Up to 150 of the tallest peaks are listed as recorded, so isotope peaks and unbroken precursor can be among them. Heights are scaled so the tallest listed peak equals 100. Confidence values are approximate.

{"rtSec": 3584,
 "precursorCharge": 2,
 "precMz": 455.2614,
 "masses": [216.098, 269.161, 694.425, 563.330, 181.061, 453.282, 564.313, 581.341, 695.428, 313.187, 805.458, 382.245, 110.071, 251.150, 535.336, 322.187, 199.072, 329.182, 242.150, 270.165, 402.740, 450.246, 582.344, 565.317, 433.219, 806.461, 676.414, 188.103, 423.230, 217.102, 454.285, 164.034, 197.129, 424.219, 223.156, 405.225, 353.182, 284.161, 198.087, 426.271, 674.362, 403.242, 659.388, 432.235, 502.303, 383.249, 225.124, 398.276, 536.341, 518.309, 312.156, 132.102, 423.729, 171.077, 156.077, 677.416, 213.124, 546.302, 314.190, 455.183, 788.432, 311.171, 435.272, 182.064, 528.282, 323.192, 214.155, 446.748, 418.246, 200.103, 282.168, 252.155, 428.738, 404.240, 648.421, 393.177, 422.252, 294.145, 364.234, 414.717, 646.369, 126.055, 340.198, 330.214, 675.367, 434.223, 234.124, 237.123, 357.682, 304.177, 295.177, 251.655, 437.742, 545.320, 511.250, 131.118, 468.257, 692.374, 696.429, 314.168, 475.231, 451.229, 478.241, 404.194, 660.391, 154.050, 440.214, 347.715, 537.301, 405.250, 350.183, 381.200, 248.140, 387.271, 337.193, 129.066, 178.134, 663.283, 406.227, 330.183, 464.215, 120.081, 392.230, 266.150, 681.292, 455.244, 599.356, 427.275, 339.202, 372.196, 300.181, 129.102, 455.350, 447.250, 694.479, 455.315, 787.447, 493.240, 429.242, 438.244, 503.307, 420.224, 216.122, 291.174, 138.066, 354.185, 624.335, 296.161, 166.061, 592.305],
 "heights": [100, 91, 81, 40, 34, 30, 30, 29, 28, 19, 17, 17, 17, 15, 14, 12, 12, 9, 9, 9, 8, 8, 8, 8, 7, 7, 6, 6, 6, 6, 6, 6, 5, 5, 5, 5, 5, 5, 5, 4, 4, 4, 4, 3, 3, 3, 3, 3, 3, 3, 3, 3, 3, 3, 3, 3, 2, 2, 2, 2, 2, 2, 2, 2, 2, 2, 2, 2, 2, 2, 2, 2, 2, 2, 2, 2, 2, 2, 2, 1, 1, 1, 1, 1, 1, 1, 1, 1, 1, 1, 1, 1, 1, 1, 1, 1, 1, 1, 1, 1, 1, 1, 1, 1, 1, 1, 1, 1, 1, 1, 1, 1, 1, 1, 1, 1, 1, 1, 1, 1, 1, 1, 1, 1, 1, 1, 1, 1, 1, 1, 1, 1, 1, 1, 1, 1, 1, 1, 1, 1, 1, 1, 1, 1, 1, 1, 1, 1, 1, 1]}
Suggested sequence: SQLQALHI - very strong
Theoretical neutral mass: 908.5080 Da | Matched intensity: 69% | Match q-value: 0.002 | Measured neutral mass: 908.508 Da | Order taken from the database: S1-Q2
Annotated peaks: 216.098 b2, 269.161 y2, 694.425 y6, 453.282 y4, 564.313 y5-NH3, 581.341 y5, 695.428 y6+i, 313.187 int LQA, 805.458 y7-NH3, 382.245 y3, 110.071 H immonium, 251.150 y2-H2O, 322.187 int ALH, 199.072 b2-NH3, 329.182 b3, 242.150 int QL, 270.165 y2+i, 450.246 int QALH, 582.344 y5+i, 565.317 y5-NH3+i, 806.461 y7-NH3+i, 188.103 a2, 217.102 b2+i, 454.285 y4+i, 198.087 b2-H2O, 426.271 int LQAL, 383.249 y3+i, 312.156 b3-NH3, 132.102 y1, 314.190 int LQA+i, 311.171 b3-H2O, 435.272 y4-H2O, 528.282 b5, 323.192 int ALH+i, 214.155 int QL-CO, 446.748 p-NH3²⁺, 200.103 int QA, 252.155 y2-H2O+i, 364.234 y3-H2O, 511.250 b5-NH3, 696.429 y6+2i, 440.214 b4-NH3, 347.715 y6²⁺, 381.200 b7-NH3²⁺, 330.183 b3+i, 427.275 int LQAL+i, 339.202 y6-NH3²⁺, 447.250 p-NH3²⁺+i, 291.174 y5²⁺, 624.335 b6-NH3

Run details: This sample is of Homo sapiens origin. Conditions of this sample: extract: HLA-I bound peptides (immunoprecipitation). A protease was not used on the sample before the peptides were measured. The peptide ions were fragmented by HCD; the mass spectrometer was Orbitrap Fusion Lumos.